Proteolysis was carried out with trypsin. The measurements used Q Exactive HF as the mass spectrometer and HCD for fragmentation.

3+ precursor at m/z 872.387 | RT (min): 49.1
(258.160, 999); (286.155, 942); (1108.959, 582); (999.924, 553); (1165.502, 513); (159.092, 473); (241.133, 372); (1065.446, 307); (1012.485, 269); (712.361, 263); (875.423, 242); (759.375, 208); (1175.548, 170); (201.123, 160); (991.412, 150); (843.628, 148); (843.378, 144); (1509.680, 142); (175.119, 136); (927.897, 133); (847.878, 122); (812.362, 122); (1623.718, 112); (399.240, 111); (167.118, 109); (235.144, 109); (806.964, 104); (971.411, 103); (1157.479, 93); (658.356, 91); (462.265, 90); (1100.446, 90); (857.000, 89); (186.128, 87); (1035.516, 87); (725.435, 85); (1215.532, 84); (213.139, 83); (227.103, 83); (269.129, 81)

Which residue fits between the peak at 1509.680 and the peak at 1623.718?
A gap of 114.038 fits asparagine (N), residue mass 114.043.

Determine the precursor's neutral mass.
2614.139 Da, from (m/z − 1.00728) × 3.

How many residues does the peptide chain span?
The peptide is 23 residues long.

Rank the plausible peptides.
1) WVISMGSC[Carbamidomethyl]ANGGGYYHYSYSVTR [very strong, 99%]

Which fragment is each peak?
159.092 (imm. W), 175.119 (y1), 201.123 (int(IS)), 258.160 (a2), 286.155 (b2), 399.240 (b3), 462.265 (y4), 712.361 (y6), 812.362 (y14²⁺), 847.878 (y15²⁺), 875.423 (y7), 927.897 (y16²⁺), 971.411 (y17²⁺), 991.412 (y18-NH3²⁺), 999.924 (y18²⁺), 1012.485 (y8), 1065.446 (y19²⁺), 1100.446 (y20-NH3²⁺), 1108.959 (y20²⁺), 1165.502 (y21²⁺), 1175.548 (y9), 1509.680 (y13), 1623.718 (y14)

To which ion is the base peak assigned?
The ion observed at m/z 258.160 is a2. It represents the first 2 residues (WV), charge 1+, minus CO.

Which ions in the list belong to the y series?
y1, y4, y6, y7, y8, y9, y13, y14, y15, y16, y17, y18, y19, y20 and y21.

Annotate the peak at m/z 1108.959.
Assignment for m/z 1108.959: y20²⁺, i.e. the last 20 residues (SMGSCANGGGYYHYSYSVTR), charge 2+.

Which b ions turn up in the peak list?
b2 and b3.